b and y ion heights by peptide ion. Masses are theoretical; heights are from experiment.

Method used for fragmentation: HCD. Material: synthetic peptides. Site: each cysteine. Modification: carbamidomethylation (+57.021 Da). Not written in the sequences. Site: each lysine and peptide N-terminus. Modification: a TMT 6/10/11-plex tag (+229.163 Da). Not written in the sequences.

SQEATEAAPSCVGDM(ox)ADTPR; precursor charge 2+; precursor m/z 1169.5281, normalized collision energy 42
175.119 36 y1
272.172 53 y2
317.202 40 b1
373.219 100 y3
445.261 37 b2
488.246 7 y4
559.283 9 y5
574.303 69 b3
645.341 42 b4
706.319 3 y6
746.388 28 b5
875.431 64 b6
946.468 54 b7
1017.505 37 b8
1201.590 1 b10

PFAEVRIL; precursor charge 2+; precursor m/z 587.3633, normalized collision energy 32
132.102 5 y1
245.186 10 y2
401.287 4 y3
465.274 75 b6²⁺
474.291 15 b2
500.355 100 y4
521.816 16 b7²⁺
545.328 15 b3
629.398 5 y5
674.371 98 b4
700.435 7 y6
773.440 10 b5
847.504 8 y7

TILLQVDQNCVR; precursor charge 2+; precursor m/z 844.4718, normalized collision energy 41
175.119 49 y1
274.187 11 y2
331.218 100 b1
434.218 9 y3
444.302 77 b2
548.261 10 y4
557.386 84 b3
670.470 40 b4
676.320 96 y5
791.346 10 y6
798.529 33 b5
890.415 9 y7
897.597 5 b6
1012.624 11 b7
1018.473 11 y8
1131.557 14 y9
1140.683 1 b8
1244.642 13 y10
1357.726 8 y11
1414.756 1 b10

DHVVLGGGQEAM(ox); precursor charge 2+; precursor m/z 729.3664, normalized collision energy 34
166.053 79 y1
237.090 46 y2
345.197 30 b1
366.133 4 y3
425.753 12 b6²⁺
454.264 25 b7²⁺
482.256 85 b2
482.774 12 b8²⁺
546.804 16 b9²⁺
581.324 100 b3
611.325 12 b10²⁺
646.843 1 b11²⁺
665.256 2 y7
680.393 77 b4
793.477 31 b5
850.498 10 b6
907.520 7 b7
964.541 11 b8
1092.600 6 b9
1221.642 4 b10

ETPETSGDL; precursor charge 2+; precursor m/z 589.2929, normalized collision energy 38
132.102 32 y1
247.129 22 y2
304.150 2 y3
359.213 29 b1
460.260 100 b2
557.313 3 b3
686.356 75 b4
787.404 23 b5
874.436 10 b6
931.457 8 b7
1046.484 18 b8

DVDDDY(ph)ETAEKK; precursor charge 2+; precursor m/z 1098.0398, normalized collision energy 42
345.197 100 b1
376.276 49 y1
444.266 22 b2
559.292 58 b3
674.319 41 b4
703.870 5 y7²⁺
733.534 35 y2
789.346 51 b5
862.576 15 y3
933.613 14 y4
1032.376 7 b6
1034.661 14 y5
1161.419 8 b7
1163.704 6 y6